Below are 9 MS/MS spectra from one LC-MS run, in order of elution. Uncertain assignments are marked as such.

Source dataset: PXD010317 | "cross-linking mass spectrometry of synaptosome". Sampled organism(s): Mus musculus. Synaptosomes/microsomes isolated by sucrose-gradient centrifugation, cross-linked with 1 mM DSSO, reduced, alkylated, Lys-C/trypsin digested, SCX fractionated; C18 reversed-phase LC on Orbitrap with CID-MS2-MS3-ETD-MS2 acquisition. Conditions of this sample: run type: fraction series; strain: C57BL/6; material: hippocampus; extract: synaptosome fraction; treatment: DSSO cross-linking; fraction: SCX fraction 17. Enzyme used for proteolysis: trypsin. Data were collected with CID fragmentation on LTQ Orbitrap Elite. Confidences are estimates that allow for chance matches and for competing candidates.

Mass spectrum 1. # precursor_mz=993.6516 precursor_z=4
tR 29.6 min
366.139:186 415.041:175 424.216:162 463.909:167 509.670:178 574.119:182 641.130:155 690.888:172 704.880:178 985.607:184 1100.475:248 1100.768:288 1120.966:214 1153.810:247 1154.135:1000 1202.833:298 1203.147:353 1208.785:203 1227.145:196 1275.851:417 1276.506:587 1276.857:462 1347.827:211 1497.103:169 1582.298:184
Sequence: no confident match

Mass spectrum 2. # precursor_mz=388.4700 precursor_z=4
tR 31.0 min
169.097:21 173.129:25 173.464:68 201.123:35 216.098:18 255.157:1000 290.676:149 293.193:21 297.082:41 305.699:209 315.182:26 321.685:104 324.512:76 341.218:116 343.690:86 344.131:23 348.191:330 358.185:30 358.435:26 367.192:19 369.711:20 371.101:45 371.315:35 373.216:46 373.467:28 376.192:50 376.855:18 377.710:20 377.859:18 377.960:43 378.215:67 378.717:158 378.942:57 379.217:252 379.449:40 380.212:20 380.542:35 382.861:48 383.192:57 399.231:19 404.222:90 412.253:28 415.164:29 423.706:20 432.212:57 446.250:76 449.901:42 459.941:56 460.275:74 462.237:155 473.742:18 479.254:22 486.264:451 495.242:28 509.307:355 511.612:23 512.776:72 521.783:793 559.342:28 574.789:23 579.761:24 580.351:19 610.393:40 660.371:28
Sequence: none found

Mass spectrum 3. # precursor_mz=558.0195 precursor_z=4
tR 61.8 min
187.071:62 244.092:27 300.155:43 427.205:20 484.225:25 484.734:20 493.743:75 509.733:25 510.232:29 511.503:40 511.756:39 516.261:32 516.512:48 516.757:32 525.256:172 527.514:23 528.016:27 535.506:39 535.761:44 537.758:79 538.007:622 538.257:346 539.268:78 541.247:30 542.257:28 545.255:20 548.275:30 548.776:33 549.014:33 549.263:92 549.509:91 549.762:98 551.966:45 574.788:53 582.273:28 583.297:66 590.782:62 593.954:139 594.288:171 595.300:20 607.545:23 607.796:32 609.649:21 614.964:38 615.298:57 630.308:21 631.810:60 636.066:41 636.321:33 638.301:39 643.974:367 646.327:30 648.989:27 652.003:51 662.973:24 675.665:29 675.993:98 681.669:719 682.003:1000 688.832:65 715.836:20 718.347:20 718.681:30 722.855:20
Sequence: GEISSHELNNVQDNEM(+15.99)LRK, very likely
Mods: oxidation on M16
Share of listed intensity explained: 49%
Backbone bonds with an ion: 7 of 18
Identified fragments: y17^3+ 13C (682.003), y17^3+ (681.669), y16^3+ (643.974), y8^2+ (525.256), y11^2+ (688.832), b2 (187.071), b11^2+ (590.782), y10^2+ (631.810), y15^3+ 13C (615.298), y9^2+ (574.788), b3 (300.155), y17^4+ (511.503), y17^4+ 13C (511.756), y15^3+ (614.964), b10^2+ (541.247), b11-NH3^2+ (582.273), b9^2+ (484.225), b8^2+ (427.205)

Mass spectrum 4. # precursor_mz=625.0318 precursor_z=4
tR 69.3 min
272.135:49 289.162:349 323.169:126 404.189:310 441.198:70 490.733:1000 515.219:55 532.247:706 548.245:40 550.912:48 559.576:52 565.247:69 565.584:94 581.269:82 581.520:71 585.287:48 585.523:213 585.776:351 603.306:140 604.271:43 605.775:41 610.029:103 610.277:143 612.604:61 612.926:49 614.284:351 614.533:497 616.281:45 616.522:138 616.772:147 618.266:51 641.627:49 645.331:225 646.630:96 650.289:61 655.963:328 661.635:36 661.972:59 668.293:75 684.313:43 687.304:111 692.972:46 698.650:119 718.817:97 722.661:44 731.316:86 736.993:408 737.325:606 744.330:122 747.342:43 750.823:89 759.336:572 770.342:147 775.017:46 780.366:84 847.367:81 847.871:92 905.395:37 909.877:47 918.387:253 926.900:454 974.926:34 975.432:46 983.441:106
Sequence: no confident match

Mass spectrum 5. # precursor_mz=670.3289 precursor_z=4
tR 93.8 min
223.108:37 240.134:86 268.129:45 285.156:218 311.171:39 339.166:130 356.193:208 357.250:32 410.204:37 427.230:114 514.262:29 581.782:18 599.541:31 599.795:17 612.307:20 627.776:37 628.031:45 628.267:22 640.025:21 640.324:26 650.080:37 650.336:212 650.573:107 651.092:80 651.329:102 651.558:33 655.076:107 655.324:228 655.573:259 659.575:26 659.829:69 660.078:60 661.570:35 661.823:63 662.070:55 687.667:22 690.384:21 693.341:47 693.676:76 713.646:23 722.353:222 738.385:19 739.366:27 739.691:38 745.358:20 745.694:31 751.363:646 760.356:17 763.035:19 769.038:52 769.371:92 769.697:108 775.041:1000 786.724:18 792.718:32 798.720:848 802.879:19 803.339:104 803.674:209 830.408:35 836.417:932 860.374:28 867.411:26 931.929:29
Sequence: no peptide assigned

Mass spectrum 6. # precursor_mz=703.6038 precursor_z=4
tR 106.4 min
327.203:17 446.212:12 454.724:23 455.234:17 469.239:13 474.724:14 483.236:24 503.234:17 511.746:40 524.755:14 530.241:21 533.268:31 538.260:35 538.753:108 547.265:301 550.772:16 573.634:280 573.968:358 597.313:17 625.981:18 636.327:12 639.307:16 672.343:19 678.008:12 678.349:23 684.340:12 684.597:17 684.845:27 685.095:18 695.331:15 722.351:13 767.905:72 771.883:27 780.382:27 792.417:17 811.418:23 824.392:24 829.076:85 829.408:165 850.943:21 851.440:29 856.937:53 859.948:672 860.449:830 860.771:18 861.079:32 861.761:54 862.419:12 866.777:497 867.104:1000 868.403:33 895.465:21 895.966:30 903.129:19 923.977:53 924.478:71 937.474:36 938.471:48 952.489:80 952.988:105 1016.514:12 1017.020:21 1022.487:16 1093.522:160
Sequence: no confident match

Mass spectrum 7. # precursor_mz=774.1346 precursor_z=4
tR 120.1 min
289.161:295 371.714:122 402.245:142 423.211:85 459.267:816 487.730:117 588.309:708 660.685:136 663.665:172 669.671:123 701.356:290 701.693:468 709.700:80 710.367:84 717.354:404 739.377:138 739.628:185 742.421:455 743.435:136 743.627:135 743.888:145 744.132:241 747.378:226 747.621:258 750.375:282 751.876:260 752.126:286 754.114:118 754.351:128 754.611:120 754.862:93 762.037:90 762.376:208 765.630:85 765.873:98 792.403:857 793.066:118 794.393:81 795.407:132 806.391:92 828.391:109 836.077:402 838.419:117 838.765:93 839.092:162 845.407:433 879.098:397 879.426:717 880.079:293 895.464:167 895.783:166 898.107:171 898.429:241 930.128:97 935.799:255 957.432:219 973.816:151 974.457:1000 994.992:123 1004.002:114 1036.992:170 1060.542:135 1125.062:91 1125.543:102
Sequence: not identified

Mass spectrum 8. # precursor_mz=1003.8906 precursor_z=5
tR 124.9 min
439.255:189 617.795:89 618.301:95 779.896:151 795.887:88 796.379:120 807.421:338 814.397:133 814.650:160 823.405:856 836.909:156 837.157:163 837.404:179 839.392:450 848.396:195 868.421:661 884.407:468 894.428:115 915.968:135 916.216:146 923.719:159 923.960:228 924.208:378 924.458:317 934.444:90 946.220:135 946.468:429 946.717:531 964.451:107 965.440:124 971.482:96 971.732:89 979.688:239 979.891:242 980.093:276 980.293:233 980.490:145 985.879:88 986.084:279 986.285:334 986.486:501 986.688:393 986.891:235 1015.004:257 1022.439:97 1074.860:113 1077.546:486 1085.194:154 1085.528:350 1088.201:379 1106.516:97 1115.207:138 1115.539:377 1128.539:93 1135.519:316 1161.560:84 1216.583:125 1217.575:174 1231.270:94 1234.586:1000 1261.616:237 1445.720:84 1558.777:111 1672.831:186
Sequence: none found

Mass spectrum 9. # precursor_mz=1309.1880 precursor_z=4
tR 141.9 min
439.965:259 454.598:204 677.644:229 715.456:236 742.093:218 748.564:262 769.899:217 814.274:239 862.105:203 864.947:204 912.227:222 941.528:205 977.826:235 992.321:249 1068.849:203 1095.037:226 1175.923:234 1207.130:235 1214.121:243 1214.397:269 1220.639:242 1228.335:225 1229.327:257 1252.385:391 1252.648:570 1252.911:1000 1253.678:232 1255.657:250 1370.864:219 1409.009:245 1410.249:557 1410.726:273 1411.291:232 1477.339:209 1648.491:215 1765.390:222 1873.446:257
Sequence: unassigned